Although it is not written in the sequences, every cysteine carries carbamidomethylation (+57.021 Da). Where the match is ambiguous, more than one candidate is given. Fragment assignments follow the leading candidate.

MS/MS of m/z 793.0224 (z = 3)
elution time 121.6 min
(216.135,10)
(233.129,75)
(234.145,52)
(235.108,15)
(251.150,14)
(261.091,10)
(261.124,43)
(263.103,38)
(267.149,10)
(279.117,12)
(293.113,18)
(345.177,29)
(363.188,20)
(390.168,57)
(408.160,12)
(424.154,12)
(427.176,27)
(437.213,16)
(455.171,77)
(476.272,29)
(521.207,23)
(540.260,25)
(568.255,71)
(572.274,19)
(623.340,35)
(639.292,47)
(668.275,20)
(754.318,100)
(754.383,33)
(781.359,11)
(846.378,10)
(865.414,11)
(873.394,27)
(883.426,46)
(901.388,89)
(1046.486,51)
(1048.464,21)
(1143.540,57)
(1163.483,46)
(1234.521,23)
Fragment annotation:
y2-H2O: 216.135
internal PY-CO: 233.129
y2: 234.145
internal DF-CO: 235.108
internal HL: 251.150
internal EM: 261.091
internal PY: 261.124
internal DF: 263.103
internal MF: 279.117
internal YE: 293.113
y3-H2O: 345.177
y3: 363.188
internal PYE: 390.168
internal EMF: 408.160
internal YEM: 424.154
a4: 427.176
internal HLAD: 437.213
b4: 455.171
y4: 476.272
internal PYEM: 521.207
a5: 540.260
b5: 568.255
y9++: 572.274
y5: 623.340
b6: 639.292
internal PYEMF: 668.275
b7: 754.318
y6: 754.383
internal PYEMFL: 781.359
y7-H2O: 865.414
a8: 873.394
y7: 883.426
b8: 901.388
y8: 1046.486
b9: 1048.464
y9: 1143.540
b10: 1163.483
b11: 1234.521
Ranked matches:
1. DAMHLADFFDAPYEMFLESK (confidence 0.99)
Theoretical neutral mass: 2376.0443 Da
Explained intensity: 98%
Cleavages seen: 15 of 19
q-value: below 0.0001
Order not shown by the fragments: D1-H4, S19-K20

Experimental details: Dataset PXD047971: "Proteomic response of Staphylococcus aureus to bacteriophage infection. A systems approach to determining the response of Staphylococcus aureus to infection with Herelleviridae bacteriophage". This sample is of Staphylococcus aureus origin. Digestion enzyme: trypsin. Spectra from Q Exactive HF.